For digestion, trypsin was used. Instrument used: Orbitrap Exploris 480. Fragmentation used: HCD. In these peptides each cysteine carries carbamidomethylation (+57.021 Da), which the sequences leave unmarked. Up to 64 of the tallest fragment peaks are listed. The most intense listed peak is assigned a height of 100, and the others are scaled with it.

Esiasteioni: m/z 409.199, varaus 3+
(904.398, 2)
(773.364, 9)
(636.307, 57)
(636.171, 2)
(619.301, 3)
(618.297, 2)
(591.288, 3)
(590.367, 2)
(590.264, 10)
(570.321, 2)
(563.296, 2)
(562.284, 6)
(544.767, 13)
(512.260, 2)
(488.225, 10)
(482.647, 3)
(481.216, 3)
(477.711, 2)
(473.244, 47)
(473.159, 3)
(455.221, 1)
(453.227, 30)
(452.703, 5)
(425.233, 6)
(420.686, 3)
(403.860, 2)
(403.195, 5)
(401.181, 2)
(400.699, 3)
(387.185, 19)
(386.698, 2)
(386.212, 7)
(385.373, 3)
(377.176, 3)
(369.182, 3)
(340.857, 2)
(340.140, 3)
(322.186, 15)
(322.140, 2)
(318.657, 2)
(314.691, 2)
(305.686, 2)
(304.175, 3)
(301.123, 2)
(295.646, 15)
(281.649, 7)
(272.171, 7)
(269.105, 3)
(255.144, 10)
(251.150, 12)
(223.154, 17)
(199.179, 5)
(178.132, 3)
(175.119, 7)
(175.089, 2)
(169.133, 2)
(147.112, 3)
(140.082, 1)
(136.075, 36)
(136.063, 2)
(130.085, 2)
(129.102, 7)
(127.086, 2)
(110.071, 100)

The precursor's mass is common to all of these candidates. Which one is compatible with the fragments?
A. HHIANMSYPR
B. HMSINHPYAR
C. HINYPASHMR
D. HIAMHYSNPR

Answer: D

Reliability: 99%
Annotation: 110.071 H immonium, 636.307 y5, 473.244 y4, 136.075 Y immonium, 453.227 b4, 387.185 y6++, 223.154 a2, 295.646 b5++, 322.186 b3, 544.767 y9++, 251.150 b2, 488.225 y8++, 255.144 y2-NH3, 773.364 y6, 272.171 y2, 386.212 y3, 175.119 y1, 425.233 a4, 403.195 precursor-H2O+++, 452.703 y7++, 340.140 internal AMH, 304.175 b3-H2O, 269.105 internal MH, 377.176 b6++, 369.182 y3-NH3, 477.711 b8++, 904.398 y7, 618.297 y5-H2O, 318.657 y5++